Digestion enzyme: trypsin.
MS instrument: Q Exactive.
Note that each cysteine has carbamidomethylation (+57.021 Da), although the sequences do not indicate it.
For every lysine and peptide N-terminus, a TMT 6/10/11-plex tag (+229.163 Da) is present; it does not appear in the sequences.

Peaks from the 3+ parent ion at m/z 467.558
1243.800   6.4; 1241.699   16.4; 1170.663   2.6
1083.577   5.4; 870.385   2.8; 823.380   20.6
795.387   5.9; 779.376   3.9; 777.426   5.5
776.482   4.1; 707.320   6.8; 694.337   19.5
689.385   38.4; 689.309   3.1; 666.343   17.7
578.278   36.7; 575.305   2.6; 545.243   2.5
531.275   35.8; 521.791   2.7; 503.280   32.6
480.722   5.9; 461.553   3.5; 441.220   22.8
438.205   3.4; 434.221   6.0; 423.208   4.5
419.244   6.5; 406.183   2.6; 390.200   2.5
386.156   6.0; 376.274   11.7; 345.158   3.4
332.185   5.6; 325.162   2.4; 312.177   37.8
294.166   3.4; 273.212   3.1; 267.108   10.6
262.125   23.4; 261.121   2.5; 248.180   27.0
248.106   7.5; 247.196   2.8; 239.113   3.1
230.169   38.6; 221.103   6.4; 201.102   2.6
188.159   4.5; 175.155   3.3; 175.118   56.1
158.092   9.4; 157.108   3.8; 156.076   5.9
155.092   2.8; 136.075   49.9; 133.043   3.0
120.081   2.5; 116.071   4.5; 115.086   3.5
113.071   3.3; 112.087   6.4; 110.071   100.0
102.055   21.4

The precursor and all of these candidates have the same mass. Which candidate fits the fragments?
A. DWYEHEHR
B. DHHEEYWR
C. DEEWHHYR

(A)

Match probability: 0.99
Identified fragments: 102.055 -> imm E; 110.071 -> imm H; 112.087 -> imm R-NH3; 136.075 -> imm Y; 157.108 -> y(1)-H2O; 158.092 -> y(1)-NH3; 175.118 -> y(1); 230.169 -> cleaved tag; 239.113 -> int(EH-CO); 267.108 -> int(EH); 294.166 -> y(2)-H2O; 312.177 -> y(2); 345.158 -> y(5)-H2O^2; 423.208 -> y(3)-H2O; 441.220 -> y(3); 461.553 -> p-H2O^3; 480.722 -> b(5)^2; 503.280 -> a(2); 531.275 -> b(2); 545.243 -> b(6)^2; 578.278 -> y(4); 666.343 -> a(3); 689.309 -> y(5)-H2O; 694.337 -> b(3); 707.320 -> y(5); 795.387 -> a(4); 823.380 -> b(4); 870.385 -> y(6)